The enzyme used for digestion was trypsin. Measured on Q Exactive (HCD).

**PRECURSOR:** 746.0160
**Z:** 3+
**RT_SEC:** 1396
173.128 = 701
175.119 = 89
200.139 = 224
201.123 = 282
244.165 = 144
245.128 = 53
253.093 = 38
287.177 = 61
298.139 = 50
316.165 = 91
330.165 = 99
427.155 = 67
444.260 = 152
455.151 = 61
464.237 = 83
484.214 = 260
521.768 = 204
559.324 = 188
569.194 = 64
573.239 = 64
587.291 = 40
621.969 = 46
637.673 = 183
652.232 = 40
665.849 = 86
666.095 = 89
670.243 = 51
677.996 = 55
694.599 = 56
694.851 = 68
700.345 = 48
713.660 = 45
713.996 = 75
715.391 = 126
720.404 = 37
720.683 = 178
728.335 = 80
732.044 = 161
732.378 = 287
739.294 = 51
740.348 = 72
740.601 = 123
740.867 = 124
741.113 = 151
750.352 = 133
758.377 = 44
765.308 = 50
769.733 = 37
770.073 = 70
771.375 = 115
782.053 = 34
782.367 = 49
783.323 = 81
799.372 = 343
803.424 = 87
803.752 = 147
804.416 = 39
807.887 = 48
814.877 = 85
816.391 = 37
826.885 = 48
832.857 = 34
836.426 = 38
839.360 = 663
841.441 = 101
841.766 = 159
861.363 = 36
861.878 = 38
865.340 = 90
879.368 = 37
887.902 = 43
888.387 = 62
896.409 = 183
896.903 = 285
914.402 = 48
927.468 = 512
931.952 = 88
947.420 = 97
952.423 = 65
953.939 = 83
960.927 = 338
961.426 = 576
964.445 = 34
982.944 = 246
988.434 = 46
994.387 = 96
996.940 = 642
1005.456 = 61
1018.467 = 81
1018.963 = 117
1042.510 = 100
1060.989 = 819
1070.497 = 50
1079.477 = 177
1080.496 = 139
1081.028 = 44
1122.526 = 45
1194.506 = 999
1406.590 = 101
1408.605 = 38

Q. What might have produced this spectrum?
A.
* SLEYEWRDDPDRDPFAKP (99%)

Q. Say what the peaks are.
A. 173.128 a2, 200.139 internal-AK, 201.123 b2, 244.165 y2, 245.128 internal-PF, 316.165 internal-PFA, 330.165 b3, 444.260 y4-H2O, 464.237 y8-H2O²⁺, 484.214 internal-RDDP, 521.768 y9²⁺, 559.324 y5, 573.239 internal-WRDD, 728.335 internal-PDRDPF, 799.372 y13-NH3²⁺, 807.887 y13²⁺, 839.360 b13²⁺, 879.368 b14-NH3²⁺, 927.468 y8-H2O, 947.420 b7-NH3, 952.423 b15-H2O²⁺, 953.939 y15²⁺, 961.426 b15²⁺, 964.445 b7, 988.434 b16-NH3²⁺, 996.940 b16²⁺, 1018.467 y16²⁺, 1018.963 y16²⁺ isotope, 1060.989 b17²⁺, 1079.477 b8, 1194.506 b9, 1406.590 b11
Further peaks fit a co-eluting peptide: SDDHNTIPADGSRGDIAPINIEDELRR (4+), giving 175.119 y1, 455.151 b4, 569.194 b5, 670.243 b6, 783.323 b7